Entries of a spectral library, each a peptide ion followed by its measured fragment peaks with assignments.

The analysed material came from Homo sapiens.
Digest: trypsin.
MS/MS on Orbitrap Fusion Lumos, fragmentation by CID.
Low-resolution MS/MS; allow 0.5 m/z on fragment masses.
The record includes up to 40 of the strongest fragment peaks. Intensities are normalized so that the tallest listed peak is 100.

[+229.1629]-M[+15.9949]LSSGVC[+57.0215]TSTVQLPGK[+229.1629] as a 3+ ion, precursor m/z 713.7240
376.25 (4%) (y1)
377.36 (2%)
447.37 (6%)
448.32 (4%)
489.41 (3%)
529.40 (2%)
530.38 (59%) (y3)
531.39 (22%) (y3 isotope)
580.71 (3%)
617.56 (5%)
626.59 (5%)
637.28 (2%)
643.41 (6%) (y4)
644.38 (2%) (y4 isotope)
656.58 (5%)
657.50 (11%)
665.52 (3%)
666.50 (4%)
675.72 (17%) (b11-H2O++)
676.34 (28%)
677.06 (4%)
685.24 (9%) (b11++)
686.75 (3%)
692.87 (3%)
694.04 (4%)
702.30 (8%)
704.73 (3%)
749.18 (10%) (b12++)
755.34 (3%)
771.50 (6%) (y5)
772.48 (5%)
796.94 (4%)
805.35 (20%) (b13++)
805.98 (100%)
807.03 (2%)
820.47 (2%) (b6)
826.96 (2%)
868.34 (2%)
883.07 (3%)
981.43 (2%)
Posterior probability: 99%

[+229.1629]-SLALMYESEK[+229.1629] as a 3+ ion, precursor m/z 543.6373
293.09 (13%)
296.73 (6%) (y3++)
342.13 (7%)
352.34 (9%)
376.27 (80%) (y1)
377.26 (18%) (y1 isotope)
433.89 (24%) (y5-H2O++)
442.95 (24%) (y5++)
455.01 (53%) (b6++)
455.80 (6%)
498.08 (7%)
499.15 (6%)
505.32 (31%) (y2)
506.28 (13%) (y2 isotope)
519.59 (100%) (b7++)
520.36 (10%)
526.19 (8%)
529.16 (9%)
532.10 (37%)
534.07 (6%)
535.06 (14%)
537.95 (30%) (parent-H2O+++)
554.09 (11%)
563.04 (24%) (b8++)
563.90 (7%)
574.29 (9%) (y3-H2O)
592.33 (45%) (y3)
593.31 (26%)
614.38 (18%) (b4)
615.45 (12%)
618.70 (53%)
627.66 (19%) (b9++)
721.31 (13%) (y4)
722.41 (8%)
745.44 (42%) (b5)
746.44 (38%)
801.88 (15%)
908.50 (9%) (b6)
909.53 (12%)
1038.48 (8%)
Posterior probability: 99%